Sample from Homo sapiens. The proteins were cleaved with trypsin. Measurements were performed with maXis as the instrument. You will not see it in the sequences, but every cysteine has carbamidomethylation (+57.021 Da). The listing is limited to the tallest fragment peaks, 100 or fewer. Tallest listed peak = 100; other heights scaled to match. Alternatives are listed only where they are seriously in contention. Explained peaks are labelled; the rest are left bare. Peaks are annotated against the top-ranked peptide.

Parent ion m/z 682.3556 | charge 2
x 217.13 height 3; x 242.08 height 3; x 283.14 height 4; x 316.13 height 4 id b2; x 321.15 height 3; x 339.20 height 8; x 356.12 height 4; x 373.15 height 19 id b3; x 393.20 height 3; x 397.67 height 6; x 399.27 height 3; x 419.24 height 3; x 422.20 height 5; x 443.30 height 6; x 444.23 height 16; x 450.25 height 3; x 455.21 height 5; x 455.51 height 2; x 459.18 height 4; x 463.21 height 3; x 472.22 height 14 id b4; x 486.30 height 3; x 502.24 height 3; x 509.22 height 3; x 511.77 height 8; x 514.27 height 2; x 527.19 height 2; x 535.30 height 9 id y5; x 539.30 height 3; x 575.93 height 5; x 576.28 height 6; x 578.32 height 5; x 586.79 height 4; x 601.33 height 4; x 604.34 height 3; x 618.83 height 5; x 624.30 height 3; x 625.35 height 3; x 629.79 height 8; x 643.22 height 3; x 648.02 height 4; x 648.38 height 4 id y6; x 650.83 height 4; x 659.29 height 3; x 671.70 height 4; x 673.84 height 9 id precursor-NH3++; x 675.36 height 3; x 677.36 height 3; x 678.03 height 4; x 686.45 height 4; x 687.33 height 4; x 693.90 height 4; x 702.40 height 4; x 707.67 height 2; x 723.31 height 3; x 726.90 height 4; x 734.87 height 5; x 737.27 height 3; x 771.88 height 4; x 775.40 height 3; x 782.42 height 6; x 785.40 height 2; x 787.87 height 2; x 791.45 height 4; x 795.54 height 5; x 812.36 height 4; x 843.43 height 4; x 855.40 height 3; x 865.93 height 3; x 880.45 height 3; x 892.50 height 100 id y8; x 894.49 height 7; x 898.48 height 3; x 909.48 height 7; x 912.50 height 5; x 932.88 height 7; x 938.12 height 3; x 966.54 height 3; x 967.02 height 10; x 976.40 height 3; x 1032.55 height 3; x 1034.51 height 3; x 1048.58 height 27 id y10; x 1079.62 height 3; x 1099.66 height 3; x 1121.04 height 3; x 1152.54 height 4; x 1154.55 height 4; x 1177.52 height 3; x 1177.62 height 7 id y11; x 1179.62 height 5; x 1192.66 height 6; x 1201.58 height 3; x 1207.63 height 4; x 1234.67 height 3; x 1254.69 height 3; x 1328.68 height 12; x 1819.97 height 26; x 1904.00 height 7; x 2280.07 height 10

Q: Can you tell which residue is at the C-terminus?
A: It is lysine (K).

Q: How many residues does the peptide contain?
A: The peptide is 12 residues long.

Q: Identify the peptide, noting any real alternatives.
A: WEGVPFILMSGK 99%

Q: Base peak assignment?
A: The peak at m/z 892.50 is assigned to y8, which represents the last 8 residues (PFILMSGK), charge 1+.

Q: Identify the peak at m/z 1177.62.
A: The annotation at m/z 1177.62 is y11, which stands for the last 11 residues (EGVPFILMSGK), charge 1+.